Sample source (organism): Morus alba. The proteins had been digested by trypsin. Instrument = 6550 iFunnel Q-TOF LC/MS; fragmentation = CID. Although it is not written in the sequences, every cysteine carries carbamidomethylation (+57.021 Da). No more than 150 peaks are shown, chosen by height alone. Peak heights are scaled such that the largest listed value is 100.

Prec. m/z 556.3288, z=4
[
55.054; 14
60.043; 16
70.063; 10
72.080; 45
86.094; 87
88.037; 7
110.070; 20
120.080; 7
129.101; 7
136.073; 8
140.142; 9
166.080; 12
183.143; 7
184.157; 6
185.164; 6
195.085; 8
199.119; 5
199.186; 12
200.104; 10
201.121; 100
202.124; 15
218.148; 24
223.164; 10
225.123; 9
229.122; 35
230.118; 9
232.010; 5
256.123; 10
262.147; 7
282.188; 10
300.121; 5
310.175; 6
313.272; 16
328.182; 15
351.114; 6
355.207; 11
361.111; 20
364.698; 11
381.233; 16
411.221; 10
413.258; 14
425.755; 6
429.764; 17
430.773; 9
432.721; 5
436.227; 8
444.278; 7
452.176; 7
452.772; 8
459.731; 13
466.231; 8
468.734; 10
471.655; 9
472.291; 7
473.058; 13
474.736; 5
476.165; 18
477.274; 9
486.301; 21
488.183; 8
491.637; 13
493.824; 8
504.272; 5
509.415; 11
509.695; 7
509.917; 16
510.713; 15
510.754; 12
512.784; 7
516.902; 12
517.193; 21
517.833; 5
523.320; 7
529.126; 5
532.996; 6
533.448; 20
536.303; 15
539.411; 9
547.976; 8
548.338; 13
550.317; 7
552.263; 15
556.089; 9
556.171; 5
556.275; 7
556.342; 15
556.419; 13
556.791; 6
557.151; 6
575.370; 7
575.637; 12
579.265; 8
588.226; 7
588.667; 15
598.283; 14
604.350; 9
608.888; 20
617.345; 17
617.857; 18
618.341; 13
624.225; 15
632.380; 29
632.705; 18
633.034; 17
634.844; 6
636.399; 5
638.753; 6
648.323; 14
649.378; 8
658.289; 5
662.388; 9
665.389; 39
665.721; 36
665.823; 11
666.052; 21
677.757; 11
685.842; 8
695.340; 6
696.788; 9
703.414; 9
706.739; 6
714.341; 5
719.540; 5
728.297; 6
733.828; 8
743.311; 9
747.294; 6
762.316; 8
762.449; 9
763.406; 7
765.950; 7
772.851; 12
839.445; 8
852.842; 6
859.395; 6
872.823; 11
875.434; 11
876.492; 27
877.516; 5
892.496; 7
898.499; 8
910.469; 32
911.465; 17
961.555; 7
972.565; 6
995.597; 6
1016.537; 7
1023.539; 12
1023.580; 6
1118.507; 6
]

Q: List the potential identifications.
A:
1. DLVLGHGALIPLLAQLNEHAK | fairly confident

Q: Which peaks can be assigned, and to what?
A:
70.063: imm(P)
72.080: imm(V)
86.094: imm(L/I)
110.070: imm(H)
129.101: y1-H2O
200.104: y5³⁺
201.121: a2
202.124: a2 M+1
218.148: y2
229.122: b2
310.175: b3-H2O
328.182: b3
355.207: y3
411.221: y7-H2O²⁺
466.231: y4-H2O
523.320: internal PLLAQ
598.283: y5
617.345: y11²⁺
665.389: y19³⁺
665.721: y19³⁺ M+1
666.052: y19³⁺ M+2
763.406: b8
765.950: y14²⁺
839.445: y7
876.492: b9
910.469: y8
911.465: y8 M+1
1023.539: y9

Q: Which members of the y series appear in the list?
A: y2, y3, y5, y7, y8, y9, y11, y14 and y19.

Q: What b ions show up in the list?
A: b2, b3, b8 and b9.

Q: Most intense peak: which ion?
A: The ion observed at m/z 201.121 is a2. It represents the first 2 residues (DL), charge 1+, minus CO.

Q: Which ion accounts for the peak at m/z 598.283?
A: m/z 598.283 corresponds to y5, i.e. the last 5 residues (NEHAK), charge 1+.